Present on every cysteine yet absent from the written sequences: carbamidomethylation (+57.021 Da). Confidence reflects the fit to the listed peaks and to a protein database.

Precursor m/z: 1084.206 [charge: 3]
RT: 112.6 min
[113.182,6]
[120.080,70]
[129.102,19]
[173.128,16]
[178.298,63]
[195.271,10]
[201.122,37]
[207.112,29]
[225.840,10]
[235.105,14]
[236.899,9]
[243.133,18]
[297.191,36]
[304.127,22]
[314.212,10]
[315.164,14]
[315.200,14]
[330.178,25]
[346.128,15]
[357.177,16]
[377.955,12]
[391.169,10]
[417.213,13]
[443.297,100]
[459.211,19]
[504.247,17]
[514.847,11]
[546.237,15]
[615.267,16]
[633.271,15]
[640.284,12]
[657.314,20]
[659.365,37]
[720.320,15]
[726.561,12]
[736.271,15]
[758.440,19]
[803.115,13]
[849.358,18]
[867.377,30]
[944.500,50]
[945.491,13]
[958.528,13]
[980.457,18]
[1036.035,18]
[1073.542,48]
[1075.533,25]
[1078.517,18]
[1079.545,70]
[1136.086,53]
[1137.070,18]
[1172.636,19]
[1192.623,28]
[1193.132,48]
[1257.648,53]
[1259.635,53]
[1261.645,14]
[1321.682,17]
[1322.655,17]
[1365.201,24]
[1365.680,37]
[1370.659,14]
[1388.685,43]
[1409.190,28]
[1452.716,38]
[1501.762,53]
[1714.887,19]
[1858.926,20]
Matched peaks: 443.297 = y4 | 659.365 = y6 +SE | 758.440 = y7 +V | 944.500 = y9 +GE | 1073.542 = y10 +E | 1172.636 = y11 +V | 1259.635 = y12 +S | 1388.685 = y13 +E | 1501.762 = y14 +L | 1714.887 = y16 +NV | 1036.035 = y19++ +NVE[Methyl] | 1079.545 = y20++ +S | 1136.086 = y21++ +I | 1192.623 = y22++ +I | 1321.682 = y24++ +EE | 1365.201 = y25++ +S | 201.122 = b2 +LS | 867.377 = b8 | 980.457 = b9 +I | 129.102 = y1-H2O | 1370.659 = y13-H2O | 330.178 = b3-H2O | 417.213 = b4-H2O | 504.247 = b5-H2O | 720.320 = b7-H2O | 849.358 = b8-H2O | 1075.533 = b10-H2O | 173.128 = a2 | 1078.517 = prec-NH3+++ | 207.112 = internal-SF-CO | 235.105 = internal-SF | 243.133 = internal-EI | 297.191 = internal-PAK | 315.164 = internal-ISN | 357.177 = internal-NVE[Methyl] | 459.211 = internal-SEEI | 120.080 = imm F | 1193.132 = y22++ M+1
Proposed sequence: LSFSSSEEIISNVE[Methyl]NVLESVEGEVSEPAKK
How sure: high, 85%
Modified residues: methylation on E14
Molecular formula: C140H228N34O54
Theoretical neutral mass: 3249.6140 Da
Share of listed intensity explained: 68%
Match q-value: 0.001

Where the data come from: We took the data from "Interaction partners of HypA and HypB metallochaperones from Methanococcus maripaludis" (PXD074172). Taxonomy: Methanococcus maripaludis. Sample conditions: material: Strep-Tactin affinity-purified protein complexes. Enzyme: trypsin. Note that the instrument was Orbitrap Fusion Lumos.